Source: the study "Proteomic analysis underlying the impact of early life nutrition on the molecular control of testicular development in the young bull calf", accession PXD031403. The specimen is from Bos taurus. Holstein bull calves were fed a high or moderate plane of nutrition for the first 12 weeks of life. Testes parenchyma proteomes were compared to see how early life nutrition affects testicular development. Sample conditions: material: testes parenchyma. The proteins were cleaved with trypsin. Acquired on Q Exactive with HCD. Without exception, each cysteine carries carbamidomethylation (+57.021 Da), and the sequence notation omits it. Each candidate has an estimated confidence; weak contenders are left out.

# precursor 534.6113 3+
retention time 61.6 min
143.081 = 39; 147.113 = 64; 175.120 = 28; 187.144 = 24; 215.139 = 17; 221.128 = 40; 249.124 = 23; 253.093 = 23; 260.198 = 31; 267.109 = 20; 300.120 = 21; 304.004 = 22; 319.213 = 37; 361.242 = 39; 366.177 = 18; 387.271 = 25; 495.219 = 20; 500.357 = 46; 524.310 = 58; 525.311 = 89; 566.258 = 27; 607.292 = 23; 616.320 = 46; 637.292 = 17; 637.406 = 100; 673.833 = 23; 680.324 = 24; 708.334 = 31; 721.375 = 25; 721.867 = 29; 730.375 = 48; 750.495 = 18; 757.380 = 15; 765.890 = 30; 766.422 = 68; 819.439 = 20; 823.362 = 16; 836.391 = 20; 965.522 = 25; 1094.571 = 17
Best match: AALDHEAQELYTLK 99%
Mods: none | Formula: C71H112N18O24 | Calculated monoisotopic mass: 1600.8097 Da | Precursor error: +1.5 ppm | Backbone bonds with an ion: 12 of 13 | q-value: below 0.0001 | Protein match: Protocadherin-16 (DCHS1, A0AAA9S2A5) | Species: Bos taurus | Observed mass: 1600.812 Da | Residues the ladder does not order: E9-L10
Fragment annotation: [(143.081, "b_2+"), (147.113, "y_1+"), (187.144, "int. TL-CO"), (215.139, "int. TL"), (253.093, "int. DH"), (260.198, "y_2+"), (267.109, "int. HE"), (361.242, "y_3+"), (366.177, "int. LDH"), (495.219, "int. LDHE"), (524.310, "y_4+"), (616.320, "y_10++"), (637.292, "b_6+"), (673.833, "y_11++"), (708.334, "b_7+"), (721.375, "y_12-H2O++"), (721.867, "y_12-NH3++"), (730.375, "y_12++"), (757.380, "y_13-NH3++"), (765.890, "y_13++"), (766.422, "y_6+"), (836.391, "b_8+"), (965.522, "y_8+"), (1094.571, "y_9+")]